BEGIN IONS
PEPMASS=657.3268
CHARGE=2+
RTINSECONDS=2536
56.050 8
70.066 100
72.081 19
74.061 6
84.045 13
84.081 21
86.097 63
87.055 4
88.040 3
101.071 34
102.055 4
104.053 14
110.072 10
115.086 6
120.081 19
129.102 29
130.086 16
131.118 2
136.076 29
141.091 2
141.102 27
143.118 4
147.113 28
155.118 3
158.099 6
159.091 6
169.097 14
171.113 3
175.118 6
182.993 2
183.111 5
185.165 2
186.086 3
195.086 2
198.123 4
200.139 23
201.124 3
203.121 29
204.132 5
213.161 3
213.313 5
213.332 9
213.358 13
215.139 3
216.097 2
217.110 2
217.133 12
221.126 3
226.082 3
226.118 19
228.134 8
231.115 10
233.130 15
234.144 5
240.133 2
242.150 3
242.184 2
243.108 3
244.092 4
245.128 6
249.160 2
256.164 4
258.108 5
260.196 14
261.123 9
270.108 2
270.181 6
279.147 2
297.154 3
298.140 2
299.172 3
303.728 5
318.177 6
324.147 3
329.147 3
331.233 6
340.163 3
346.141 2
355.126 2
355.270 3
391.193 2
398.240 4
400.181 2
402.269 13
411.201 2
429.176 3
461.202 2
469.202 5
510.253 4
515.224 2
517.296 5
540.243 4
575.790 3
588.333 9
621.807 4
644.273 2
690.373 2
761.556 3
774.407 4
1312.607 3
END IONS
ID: APQNEWADAALK [confident, 99%]
Modifications: none
Precursor error: -1.6 ppm
Matched intensity: 52%
Bond coverage: 11 of 11
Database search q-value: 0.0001
Protein match: Amino acid ABC transporter permease (FTRO_0041360, A0A3F3GZS3)
Location: 49-60
Protein's organism: Fructobacillus tropaeoli
Precursor neutral mass: 1312.639 Da
Order not shown by the fragments: none
Annotated peaks: 70.07 = P immonium, 86.10 = L/I immonium, 101.07 = Q immonium, 129.10 = y1-H2O, 147.11 = y1, 141.10 = a2, 84.08 = K-NH3 immonium, 130.09 = y1-NH3, 169.10 = b2, 260.20 = y2, 84.05 = E-H2O immonium, 402.27 = y4, 588.33 = y6, 159.09 = W immonium, 331.23 = y3, 258.11 = int ADA, 469.20 = int PQNE, 517.30 = y5, 540.24 = b5, 87.06 = N immonium, 102.06 = E immonium, 621.81 = y11^2, 256.16 = int AAL, 774.41 = y7, 329.15 = int ADAA, 340.16 = int PQN, 297.15 = b3, 88.04 = D immonium, 279.15 = b3-H2O, 411.20 = b4, 242.18 = y2-H2O

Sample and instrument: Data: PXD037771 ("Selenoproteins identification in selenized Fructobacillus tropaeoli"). Source organism: Fructobacillus tropaeoli. Recorded for this sample: strain: CRL 2034; material: cell-free extract; medium: MRSf; time: 24 h growth; extract: size-exclusion chromatography selenium peak fraction, trypsin digest. Digest: trypsin. Peptides were fragmented with HCD and the spectra were recorded on Q Exactive HF.